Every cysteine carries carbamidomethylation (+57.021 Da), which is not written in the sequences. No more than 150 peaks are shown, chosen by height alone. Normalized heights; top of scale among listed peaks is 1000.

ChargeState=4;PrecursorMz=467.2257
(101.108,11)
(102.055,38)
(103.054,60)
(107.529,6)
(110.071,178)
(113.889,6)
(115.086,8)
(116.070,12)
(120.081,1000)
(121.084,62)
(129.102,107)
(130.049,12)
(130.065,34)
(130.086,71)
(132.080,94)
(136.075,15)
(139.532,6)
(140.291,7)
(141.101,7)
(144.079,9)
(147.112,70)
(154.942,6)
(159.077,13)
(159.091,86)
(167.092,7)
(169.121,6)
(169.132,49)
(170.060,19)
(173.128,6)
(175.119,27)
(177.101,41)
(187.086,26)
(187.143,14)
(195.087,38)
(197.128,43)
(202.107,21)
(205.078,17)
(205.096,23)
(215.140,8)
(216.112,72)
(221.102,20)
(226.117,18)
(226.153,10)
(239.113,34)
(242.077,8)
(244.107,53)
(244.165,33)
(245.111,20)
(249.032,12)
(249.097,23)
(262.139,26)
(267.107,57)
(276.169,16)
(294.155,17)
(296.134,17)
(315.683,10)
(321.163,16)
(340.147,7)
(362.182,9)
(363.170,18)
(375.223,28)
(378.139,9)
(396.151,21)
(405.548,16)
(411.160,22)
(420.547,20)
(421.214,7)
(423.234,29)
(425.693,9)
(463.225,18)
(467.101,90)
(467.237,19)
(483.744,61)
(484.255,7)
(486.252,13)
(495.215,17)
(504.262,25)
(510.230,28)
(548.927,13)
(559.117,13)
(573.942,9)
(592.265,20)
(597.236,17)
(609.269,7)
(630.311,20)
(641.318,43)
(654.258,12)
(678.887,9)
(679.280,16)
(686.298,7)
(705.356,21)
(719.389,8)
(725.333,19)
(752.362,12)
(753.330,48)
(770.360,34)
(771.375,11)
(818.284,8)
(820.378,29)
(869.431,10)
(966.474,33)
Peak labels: {"101.108": "imm(K)", "102.055": "imm(E)", "110.071": "imm(H)", "120.081": "imm(F)", "121.084": "imm(F) M+1", "129.102": "y1-H2O", "130.086": "y1-NH3", "147.112": "y1", "159.091": "imm(W)", "167.092": "HG-CO internal", "169.132": "VP-CO internal", "177.101": "a2", "187.086": "b2-H2O", "195.087": "HG internal", "197.128": "VP internal", "205.096": "b2", "216.112": "GW-CO internal", "221.102": "TH-H2O internal", "239.113": "TH internal", "244.107": "GW internal", "245.111": "GW internal M+1", "249.097": "EH-H2O internal", "262.139": "y2", "267.107": "EH internal", "294.155": "HGV internal", "296.134": "THG internal", "321.163": "y5(2+)", "375.223": "y3", "378.139": "EHE-H2O internal", "396.151": "EHE internal", "411.160": "DTHG internal", "420.547": "y11(3+)", "463.225": "PVEH internal", "483.744": "y8(2+)", "486.252": "y4-H2O", "495.215": "VEHE internal", "504.262": "y4", "592.265": "PVEHE internal", "630.311": "y11(2+)", "641.318": "y5", "752.362": "y6-H2O", "753.330": "y6-NH3", "770.360": "y6", "869.431": "y7", "966.474": "y8"}
Interpretation: FGWDTHGVPVEHEIDK (99%)
Mods: none; Theoretical neutral mass: 1864.8744 Da; Explained intensity: 73%; Bonds covered: 10 of 15; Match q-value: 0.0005; Residues the ladder does not order: F1-G2, W3-T5, H6-V8

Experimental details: The protein sample was treated with trypsin for digestion. The mass spectrometer was Q Exactive. Charge deconvolution was applied to those fragments whose charge was readable.